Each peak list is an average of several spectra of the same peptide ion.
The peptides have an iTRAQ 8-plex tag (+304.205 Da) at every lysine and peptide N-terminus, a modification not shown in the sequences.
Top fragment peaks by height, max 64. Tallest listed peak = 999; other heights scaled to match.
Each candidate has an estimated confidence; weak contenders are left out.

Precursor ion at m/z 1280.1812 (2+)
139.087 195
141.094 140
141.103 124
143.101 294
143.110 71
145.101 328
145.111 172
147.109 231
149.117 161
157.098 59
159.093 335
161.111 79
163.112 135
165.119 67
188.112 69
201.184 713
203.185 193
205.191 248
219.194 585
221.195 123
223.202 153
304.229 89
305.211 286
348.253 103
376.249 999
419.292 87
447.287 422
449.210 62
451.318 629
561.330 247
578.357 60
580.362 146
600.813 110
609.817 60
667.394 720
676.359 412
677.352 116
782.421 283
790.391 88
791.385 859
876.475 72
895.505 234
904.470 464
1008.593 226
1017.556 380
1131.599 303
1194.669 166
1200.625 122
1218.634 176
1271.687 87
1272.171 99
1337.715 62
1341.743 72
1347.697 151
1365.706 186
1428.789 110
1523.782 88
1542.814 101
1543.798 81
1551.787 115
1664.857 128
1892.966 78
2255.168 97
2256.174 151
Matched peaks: 451.318 (y1 +K), 580.362 (y2 +E), 667.394 (y3 +S), 782.421 (y4 +D), 895.505 (y5 +L), 1008.593 (y6 +L), 1194.669 (y7 +W), 1341.743 (y8 +F), 1428.789 (y9 +S), 1542.814 (y10 +N), 376.249 (b1 +A), 447.287 (b2 +A), 561.330 (b3 +N), 676.359 (b4 +D), 791.385 (b5 +D), 904.470 (b6 +L), 1017.556 (b7 +L), 1131.599 (b8 +N), 1218.634 (b9 +S), 1365.706 (b10 +F), 1551.787 (b11 +W), 1664.857 (b12 +L), 1892.966 (b14 +LD), 876.475 (y12-NH3++), 1200.625 (b9-H2O), 1347.697 (b10-H2O), 348.253 (a1), 419.292 (a2), 1337.715 (a10), 1523.782 (a11), 1271.687 (p-NH3++), 159.093 (immonium W), 305.211 (intact tag), 677.352 (b4 13C), 1272.171 (p-NH3++ 13C), 1543.798 (y10 13C)
Matches:
1. AANDDLLNSFWLLDSEK (99%)
Calculated monoisotopic mass: 2558.3478 Da
Matched intensity: 65%
Bonds covered: 16 of 16
Species: Escherichia coli

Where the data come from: The sample comes from Escherichia coli. Fragmentation was carried out by HCD.